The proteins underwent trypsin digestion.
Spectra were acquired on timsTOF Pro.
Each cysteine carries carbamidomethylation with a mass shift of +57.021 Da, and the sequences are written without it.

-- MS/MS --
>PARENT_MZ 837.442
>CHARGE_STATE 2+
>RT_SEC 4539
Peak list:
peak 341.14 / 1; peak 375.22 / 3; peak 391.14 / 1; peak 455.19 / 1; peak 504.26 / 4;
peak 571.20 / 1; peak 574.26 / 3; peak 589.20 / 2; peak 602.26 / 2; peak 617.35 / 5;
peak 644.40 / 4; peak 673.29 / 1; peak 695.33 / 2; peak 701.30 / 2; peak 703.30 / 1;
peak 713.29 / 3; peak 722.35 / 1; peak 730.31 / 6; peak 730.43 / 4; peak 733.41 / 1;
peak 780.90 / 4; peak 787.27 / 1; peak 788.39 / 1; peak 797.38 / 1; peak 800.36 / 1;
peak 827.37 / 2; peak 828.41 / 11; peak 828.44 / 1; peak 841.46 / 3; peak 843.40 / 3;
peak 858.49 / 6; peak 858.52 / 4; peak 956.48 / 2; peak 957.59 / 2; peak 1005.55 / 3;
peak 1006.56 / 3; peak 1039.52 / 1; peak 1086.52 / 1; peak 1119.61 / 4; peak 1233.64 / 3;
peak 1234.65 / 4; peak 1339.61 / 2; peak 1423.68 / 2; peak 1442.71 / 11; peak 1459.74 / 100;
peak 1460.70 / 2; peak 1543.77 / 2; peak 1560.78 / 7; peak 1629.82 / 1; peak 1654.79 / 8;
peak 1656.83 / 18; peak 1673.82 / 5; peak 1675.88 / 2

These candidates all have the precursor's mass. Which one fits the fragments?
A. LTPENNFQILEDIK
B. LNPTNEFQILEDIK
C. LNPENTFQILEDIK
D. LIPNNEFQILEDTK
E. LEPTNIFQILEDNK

Option A, LTPENNFQILEDIK. Match counts for b and y ions: 11 for A, 8 for B, 8 for C, 4 for D and 4 for E.

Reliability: 0.99
What each peak is: {"375.22": "y3", "504.26": "y4", "617.35": "y5", "730.43": "y6", "858.49": "y7", "1005.55": "y8", "1119.61": "y9", "1233.64": "y10", "1459.74": "y12", "1560.78": "y13", "780.90": "y13^2+", "841.46": "y7-NH3", "1442.71": "y12-NH3", "1543.77": "y13-NH3", "1039.52": "b9-H2O", "828.44": "precursor-H2O^2+", "455.19": "int PENN", "602.26": "int PENNF", "1006.56": "y8 isotope"}